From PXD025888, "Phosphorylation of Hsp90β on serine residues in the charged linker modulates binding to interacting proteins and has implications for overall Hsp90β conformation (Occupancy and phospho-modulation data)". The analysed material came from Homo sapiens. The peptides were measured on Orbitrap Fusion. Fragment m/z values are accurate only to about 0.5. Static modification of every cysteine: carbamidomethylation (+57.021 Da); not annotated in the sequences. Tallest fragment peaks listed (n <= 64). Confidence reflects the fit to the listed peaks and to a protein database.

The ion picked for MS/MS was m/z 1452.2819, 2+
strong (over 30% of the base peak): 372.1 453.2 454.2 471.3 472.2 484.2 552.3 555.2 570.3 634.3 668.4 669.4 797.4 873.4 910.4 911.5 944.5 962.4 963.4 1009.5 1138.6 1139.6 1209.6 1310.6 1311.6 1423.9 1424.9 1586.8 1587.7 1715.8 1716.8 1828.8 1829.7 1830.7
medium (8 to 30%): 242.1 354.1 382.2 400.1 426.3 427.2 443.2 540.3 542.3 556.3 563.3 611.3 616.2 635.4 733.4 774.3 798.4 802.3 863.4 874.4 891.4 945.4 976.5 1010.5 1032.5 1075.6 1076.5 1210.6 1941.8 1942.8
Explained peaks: 242.1: y2 +SK[Label:13C(6)15N(2)], 427.2: y4 +NA, 484.2: y5 +G, 555.2: y6 +A, 668.4: y7 +L, 797.4: y8 +E, 910.4: y9 +L, 1009.5: y10 +V, 1138.6: y11 +E, 1209.6: y12 +A, 1310.6: y13 +T, 1586.8: y15 +YL, 1715.8: y16 +E, 1828.8: y17 +L, 1941.8: y18 +I, 400.1: b5, 471.3: b6 +A, 570.3: b7 +V, 733.4: b8 +Y, 891.4: b10 +SA, 962.4: b11 +A, 1075.6: b12 +I, 382.2: b5-H2O, 453.2: b6-H2O, 552.3: b7-H2O, 802.3: b9-H2O, 873.4: b10-H2O, 944.5: b11-H2O, 372.1: a5, 443.2: a6, 542.3: a7, 863.4: a10, 472.2: b6 isotope, 556.3: y6 isotope, 669.4: y7 isotope, 798.4: y8 isotope, 874.4: b10-H2O isotope, 911.5: y9 isotope, 945.4: b11-H2O isotope, 963.4: b11 isotope, 1076.5: b12 isotope, 1139.6: y11 isotope, 1210.6: y12 isotope, 1311.6: y13 isotope, 1587.7: y15 isotope, 1716.8: y16 isotope, 1829.7: y17 isotope, 1942.8: y18 isotope
Top candidate: VGATAAVYSAAILEYLTAEVLELAGNASK[Label:13C(6)15N(2)]
Confidence in the match: confident, 99%
Calculated monoisotopic mass: 2902.5419 Da | Bond coverage: 20 of 28